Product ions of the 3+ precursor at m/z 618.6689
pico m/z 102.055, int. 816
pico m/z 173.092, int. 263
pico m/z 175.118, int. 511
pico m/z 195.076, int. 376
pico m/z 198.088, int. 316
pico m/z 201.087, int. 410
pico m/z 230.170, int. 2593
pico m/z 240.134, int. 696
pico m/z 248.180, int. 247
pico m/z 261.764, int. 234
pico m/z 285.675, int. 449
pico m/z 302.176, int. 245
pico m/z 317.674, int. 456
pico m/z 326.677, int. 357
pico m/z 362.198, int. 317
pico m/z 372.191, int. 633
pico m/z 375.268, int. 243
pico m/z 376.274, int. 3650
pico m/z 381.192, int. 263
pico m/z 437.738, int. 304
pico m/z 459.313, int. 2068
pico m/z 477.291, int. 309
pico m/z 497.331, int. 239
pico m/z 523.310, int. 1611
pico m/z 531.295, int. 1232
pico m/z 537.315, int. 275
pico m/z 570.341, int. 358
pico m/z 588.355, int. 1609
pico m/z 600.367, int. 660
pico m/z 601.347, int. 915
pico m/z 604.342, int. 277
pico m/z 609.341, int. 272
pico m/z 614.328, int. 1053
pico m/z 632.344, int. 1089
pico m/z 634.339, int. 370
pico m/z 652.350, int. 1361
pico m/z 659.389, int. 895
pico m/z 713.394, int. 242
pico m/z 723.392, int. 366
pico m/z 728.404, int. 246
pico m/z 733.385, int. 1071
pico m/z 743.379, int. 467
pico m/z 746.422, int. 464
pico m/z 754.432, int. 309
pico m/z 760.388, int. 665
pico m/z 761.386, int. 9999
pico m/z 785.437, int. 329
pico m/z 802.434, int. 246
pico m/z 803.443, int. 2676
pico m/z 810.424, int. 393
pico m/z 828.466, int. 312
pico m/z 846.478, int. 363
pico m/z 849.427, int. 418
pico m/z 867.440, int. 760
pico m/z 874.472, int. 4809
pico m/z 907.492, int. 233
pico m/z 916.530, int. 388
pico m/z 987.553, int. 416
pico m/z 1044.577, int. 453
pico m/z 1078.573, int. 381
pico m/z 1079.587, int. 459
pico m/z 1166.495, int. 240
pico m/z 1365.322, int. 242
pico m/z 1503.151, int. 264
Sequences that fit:
#1 (tmt)-TAETEILGSAEM(ox)K(tmt) | 0.99
Mass error: -0.5 ppm
Explained intensity: 76%
Bonds covered: 10 of 12
Observed mass: 1852.985 Da
Stretches of unproven order: T1-E3
Peaks accounted for:
| m/z | ion |
|---|---|
| 761.386 | b5 |
| 874.472 | b6 |
| 376.274 | y1 |
| 803.443 | y6-CH4SO |
| 230.170 | tag ion |
| 459.313 | y2-CH4SO |
| 523.310 | y2 |
| 588.355 | y3-CH4SO |
| 652.350 | y3 |
| 531.295 | b3 |
| 632.344 | b4 |
| 614.328 | b4-H2O |
| 659.389 | y4-CH4SO |
| 102.055 | immonium E |
| 867.440 | y6 |
| 743.379 | b5-H2O |
| 746.422 | y5-CH4SO |
| 317.674 | y3-H2O 2+ |
| 1044.577 | b8 |
| 849.427 | y6-H2O |
| 987.553 | b7 |
| 201.087 | internal-AE |
| 810.424 | y5 |
| 916.530 | y7-CH4SO |
| 634.339 | y3-H2O |
| 723.392 | y4 |
| 846.478 | a6 |
| 326.677 | y3 2+ |
| 362.198 | y4 2+ |
| 173.092 | internal-AE-CO |

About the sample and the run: The sample under study is from Gallus gallus. The sample: strain: specific-pathogen-free chicken; material: bursa of Fabricius; fraction: 5. Cleaved with trypsin. Fragmentation: HCD; instrument: Q Exactive Plus.